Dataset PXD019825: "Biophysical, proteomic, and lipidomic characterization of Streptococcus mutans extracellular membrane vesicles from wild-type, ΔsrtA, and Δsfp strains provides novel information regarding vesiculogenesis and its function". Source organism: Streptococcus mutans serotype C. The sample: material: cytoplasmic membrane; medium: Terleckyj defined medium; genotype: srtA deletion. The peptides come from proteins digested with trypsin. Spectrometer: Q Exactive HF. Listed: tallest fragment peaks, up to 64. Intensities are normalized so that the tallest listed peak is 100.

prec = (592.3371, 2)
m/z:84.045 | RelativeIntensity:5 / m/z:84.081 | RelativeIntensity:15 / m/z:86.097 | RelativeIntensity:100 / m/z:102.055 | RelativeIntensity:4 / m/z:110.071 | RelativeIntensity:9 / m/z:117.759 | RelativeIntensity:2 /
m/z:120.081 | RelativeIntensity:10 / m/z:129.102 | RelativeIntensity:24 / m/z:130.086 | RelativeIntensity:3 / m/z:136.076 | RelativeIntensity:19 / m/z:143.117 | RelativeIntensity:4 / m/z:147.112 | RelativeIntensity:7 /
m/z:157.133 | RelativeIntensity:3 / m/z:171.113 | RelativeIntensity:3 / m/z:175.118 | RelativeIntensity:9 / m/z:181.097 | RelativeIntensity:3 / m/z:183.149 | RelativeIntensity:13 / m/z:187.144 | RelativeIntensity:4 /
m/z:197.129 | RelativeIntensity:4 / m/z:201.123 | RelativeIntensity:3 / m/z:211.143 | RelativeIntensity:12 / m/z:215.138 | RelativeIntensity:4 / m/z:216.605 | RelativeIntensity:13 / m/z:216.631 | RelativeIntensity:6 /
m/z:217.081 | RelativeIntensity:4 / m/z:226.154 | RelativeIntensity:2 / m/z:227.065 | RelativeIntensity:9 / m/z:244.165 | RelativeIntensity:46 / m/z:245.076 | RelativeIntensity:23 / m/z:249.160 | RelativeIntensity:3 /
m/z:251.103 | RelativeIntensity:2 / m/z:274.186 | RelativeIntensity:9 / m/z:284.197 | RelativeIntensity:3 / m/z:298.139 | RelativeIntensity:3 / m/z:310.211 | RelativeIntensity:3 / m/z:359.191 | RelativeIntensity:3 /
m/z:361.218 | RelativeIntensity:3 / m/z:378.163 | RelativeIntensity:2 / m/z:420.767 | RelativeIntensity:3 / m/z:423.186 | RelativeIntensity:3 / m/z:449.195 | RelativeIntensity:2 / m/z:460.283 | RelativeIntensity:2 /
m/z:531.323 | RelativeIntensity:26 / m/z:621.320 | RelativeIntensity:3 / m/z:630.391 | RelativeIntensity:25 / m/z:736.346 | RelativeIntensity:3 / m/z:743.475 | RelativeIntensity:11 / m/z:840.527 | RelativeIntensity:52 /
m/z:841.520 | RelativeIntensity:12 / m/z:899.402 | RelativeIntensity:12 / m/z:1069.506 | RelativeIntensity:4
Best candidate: EDVPLVGIVSR - 0.98
Formula: C52H90N14O17; Calculated monoisotopic mass: 1182.6608 Da; Mass error: -1.0 ppm; Explained intensity: 56%; Bonds covered: 7 of 10; Source protein: Glycogen synthase (glgA, Q8CWX0); Position in protein: 291-301; Neutral mass: 1182.660 Da
Explained peaks:
175.12 → y1
361.22 → y3
531.32 → y5
630.39 → y6
743.48 → y7
840.53 → y8
420.77 → y8++
245.08 → b2
227.07 → b2-H2O
423.19 → b4-H2O
102.06 → a1
217.08 → a2
183.15 → int. PL-CO
197.13 → int. VP
211.14 → int. PL
310.21 → int. VPL
84.05 → Imm-E-H2O
86.10 → Imm-L/I
Likely interfering peptide: LGLYDYVDPK (2+), giving y1 147.11, b2 171.11, y2 244.17, b3 284.20, y3 359.19, y5 621.32, y6 736.35